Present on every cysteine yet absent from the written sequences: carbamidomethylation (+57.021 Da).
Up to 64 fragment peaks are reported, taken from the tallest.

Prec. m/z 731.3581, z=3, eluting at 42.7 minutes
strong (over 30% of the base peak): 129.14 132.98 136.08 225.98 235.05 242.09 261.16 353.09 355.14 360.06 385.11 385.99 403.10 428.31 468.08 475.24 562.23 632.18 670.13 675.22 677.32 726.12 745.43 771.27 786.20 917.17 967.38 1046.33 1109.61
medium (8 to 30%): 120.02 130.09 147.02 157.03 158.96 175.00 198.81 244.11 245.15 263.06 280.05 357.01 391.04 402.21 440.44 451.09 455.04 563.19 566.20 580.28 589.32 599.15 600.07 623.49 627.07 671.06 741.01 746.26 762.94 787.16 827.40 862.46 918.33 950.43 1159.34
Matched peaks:
y1 147.02
y2 261.16
y3 360.06
y4 475.24
y5 562.23
y6 675.22
y7 2+ 402.21
y9 1046.33
y10 1159.34
y10 2+ 580.28
b2 263.06
b3 391.04
b5 632.18
b6 745.43
y2-NH3 244.11
a2 235.05
b15 2+ or y8 917.17
Imm-F 120.02
y5 isotope 563.19
b6 isotope 746.26
Potential peptides:
  DFQQLLQCLENQISDVNK (99%)
Modified residues: only the fixed ones
Elemental formula: C93H150N26O33S
Calculated monoisotopic mass: 2191.0579 Da
Precursor mass error: -2.5 ppm
Share of listed intensity explained: 40%
Bond coverage: 13 of 17
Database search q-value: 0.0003
Protein's organism: Drosophila melanogaster
Measured neutral mass: 2191.052 Da

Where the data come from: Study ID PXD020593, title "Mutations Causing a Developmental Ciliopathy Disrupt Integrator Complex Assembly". Species listed for the study: Drosophila melanogaster and Homo sapiens. Experimental condition: strain: S2. The proteins were cleaved with trypsin. The measurements were made on Orbitrap Fusion. Fragment tolerance: 0.5 m/z.